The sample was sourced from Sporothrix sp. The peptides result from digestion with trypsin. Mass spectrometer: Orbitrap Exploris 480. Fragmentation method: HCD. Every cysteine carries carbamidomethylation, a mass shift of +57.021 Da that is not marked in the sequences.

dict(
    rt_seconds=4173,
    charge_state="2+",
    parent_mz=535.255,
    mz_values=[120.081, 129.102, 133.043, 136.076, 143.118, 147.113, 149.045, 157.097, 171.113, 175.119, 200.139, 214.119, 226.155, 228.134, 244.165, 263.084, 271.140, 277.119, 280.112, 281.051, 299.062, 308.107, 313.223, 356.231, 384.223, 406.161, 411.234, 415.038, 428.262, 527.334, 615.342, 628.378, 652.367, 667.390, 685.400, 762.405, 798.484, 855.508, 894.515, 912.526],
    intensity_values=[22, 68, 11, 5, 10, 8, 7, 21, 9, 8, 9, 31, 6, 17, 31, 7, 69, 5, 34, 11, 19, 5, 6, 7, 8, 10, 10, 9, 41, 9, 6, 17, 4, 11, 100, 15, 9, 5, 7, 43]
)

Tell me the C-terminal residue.
K, that is, lysine.

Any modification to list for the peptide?
Negative.

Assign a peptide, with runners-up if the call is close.
CFFEELPK
Confidence in the match: firm, 99%

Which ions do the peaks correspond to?
immonium F 120.081, y1-H2O 129.102, a1 133.043, y1 147.113, y2-H2O 226.155, y2 244.165, a2 280.112, b2 308.107, y5 615.342, y6 762.405

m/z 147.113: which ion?
The m/z 147.113 peak is y1, meaning the last residue (K), charge 1+.

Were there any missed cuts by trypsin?
No missed cleavages.